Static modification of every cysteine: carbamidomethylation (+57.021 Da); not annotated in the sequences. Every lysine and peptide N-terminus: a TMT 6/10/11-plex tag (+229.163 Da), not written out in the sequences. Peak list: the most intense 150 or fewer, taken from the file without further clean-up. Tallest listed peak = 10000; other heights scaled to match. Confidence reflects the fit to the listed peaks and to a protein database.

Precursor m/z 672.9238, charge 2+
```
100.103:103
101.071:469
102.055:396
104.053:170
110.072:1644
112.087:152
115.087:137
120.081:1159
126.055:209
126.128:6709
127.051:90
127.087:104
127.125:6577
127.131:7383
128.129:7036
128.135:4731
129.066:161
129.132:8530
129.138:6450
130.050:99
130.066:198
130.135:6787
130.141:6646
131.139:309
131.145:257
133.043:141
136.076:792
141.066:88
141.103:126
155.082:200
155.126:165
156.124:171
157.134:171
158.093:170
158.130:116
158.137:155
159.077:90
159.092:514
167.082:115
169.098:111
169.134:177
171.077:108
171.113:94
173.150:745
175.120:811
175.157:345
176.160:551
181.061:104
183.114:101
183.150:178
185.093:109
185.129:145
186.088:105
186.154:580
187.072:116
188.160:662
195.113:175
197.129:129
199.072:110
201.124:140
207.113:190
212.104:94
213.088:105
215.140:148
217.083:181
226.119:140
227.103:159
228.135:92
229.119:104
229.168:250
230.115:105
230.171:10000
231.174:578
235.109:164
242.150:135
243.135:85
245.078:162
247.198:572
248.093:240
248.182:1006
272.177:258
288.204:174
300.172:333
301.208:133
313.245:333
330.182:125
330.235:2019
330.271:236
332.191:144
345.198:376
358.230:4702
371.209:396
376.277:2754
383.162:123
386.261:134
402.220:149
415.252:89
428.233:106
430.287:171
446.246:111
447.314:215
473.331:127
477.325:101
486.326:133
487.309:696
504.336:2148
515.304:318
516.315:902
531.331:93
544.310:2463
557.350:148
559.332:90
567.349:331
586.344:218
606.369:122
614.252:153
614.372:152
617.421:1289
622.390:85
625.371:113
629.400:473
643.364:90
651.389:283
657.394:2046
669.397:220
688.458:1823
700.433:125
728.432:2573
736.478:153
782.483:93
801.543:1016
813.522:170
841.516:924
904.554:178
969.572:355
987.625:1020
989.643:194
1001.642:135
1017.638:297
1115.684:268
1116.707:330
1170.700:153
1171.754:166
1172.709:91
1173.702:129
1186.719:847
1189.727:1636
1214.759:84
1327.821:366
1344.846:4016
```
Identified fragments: 376.277 -> y1, 504.336 -> y2, 617.421 -> y3, 688.458 -> y4, 801.543 -> y5, 987.625 -> y6, 358.230 -> b1, 544.310 -> b2, 657.394 -> b3, 728.432 -> b4, 841.516 -> b5, 969.572 -> b6, 486.326 -> y2-H2O, 487.309 -> y2-NH3, 330.235 -> a1, 516.315 -> a2, 629.400 -> a3, 700.433 -> a4, 813.522 -> a5, 1344.846 -> precursor, 157.134 -> int(LA-CO), 185.129 -> int(LA), 242.150 -> int(IQ), 272.177 -> int(WL-CO), 300.172 -> int(WL), 371.209 -> int(WLA), 101.071 -> imm(Q), 159.092 -> imm(W), 230.171 -> tag ion, 126.128 -> tag reporter, 127.125 -> tag reporter, 127.131 -> tag reporter, 128.129 -> tag reporter, 128.135 -> tag reporter, 129.132 -> tag reporter, 129.138 -> tag reporter, 130.135 -> tag reporter, 130.141 -> tag reporter, 131.139 -> tag reporter, 131.145 -> tag reporter, 231.174 -> tag ion M+1
First choice: QWLAIQK
Probability: 99%
Runners-up: none in contention
Modified residues: only the fixed ones | Molecular formula: C58[13C]8H107N13[15N]2O14 | Calculated monoisotopic mass: 1343.8331 Da | Precursor mass error: -0.0 ppm | Backbone bonds with an ion: 6 of 6 | Protein match: Protein AATF (AATF, Q9NY61) | Location: 490-496 | Observed mass: 1343.833 Da | Order not fixed by the main ion series: none

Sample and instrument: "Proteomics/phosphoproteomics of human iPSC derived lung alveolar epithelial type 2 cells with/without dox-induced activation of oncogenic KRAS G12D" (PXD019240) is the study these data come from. The sample is from Homo sapiens. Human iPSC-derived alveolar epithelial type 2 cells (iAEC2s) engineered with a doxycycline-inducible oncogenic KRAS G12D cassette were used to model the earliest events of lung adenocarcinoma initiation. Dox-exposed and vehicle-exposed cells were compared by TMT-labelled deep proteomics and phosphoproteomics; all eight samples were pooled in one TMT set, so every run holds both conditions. Sample conditions: strain: iPSC line with NKX2-1 GFP and SFTPC tdTomato reporters; material: iPSC-derived alveolar epithelial type 2 cells; genotype: doxycycline-inducible KRAS G12D in AAVS1; extract: whole proteome; tmt mix: doxycycline vs vehicle. Digestion was done with trypsin. The spectra were recorded on Q Exactive HF-X. Note that fragments of known charge are reported as if singly charged.